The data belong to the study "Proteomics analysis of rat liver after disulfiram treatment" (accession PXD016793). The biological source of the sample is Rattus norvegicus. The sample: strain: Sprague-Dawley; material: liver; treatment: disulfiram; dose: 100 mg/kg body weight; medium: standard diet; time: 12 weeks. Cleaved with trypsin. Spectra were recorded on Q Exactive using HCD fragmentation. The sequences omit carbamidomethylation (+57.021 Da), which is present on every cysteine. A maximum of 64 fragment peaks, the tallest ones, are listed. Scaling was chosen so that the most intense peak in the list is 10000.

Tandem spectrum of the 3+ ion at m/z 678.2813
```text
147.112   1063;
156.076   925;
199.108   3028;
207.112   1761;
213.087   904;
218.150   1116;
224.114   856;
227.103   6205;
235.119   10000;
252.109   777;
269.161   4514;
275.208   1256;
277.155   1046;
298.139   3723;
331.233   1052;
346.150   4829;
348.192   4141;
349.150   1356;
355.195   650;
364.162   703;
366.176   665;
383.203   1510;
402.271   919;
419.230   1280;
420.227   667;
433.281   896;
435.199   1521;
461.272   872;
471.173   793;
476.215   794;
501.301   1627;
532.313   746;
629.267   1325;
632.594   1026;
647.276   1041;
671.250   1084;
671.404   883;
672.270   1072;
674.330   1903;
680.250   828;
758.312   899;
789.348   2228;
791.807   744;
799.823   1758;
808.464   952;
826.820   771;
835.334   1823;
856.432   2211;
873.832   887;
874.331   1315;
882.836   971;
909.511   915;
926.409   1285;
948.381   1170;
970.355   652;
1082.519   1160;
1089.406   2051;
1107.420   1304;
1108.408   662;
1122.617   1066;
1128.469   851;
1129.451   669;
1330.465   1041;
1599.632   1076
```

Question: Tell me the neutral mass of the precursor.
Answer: 2031.822 Da, found by subtracting 1.00728 from the m/z and multiplying the difference by 3.

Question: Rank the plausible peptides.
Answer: HPEAPDEESDHDYQNHI
Conf.: secure, 99%

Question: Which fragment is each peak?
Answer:
ion	m/z
internal PE-CO	199.108
internal PD	213.087
internal NH-CO	224.114
internal PE	227.103
b2	235.119
internal NH	252.109
y2	269.161
internal PEA	298.139
b3-H2O	346.150
b3	364.162
y3-NH3	366.176
y3	383.203
b4	435.199
internal PDEE	471.173
y10++	629.267
y16+++	632.594
b6	647.276
b12-H2O++	671.250
precursor-H2O+++	672.270
y5	674.330
b12++	680.250
b7-H2O	758.312
y6	789.348
y13++	799.823
y14-NH3++	826.820
y14++	835.334
b15-H2O++	873.832
b15-NH3++	874.331
b15++	882.836
y7	926.409
y16++	948.381
b10-H2O	1089.406
b10	1107.420
y9	1128.469
Probably co-isolated: SFGGVTHGLPEKK (2+, m/z 678.87): y1 147.112, y2 275.208, b4 349.150, y4 501.301, y6 671.404, y7 808.464, b9 856.432, y8 909.511, b11 1082.519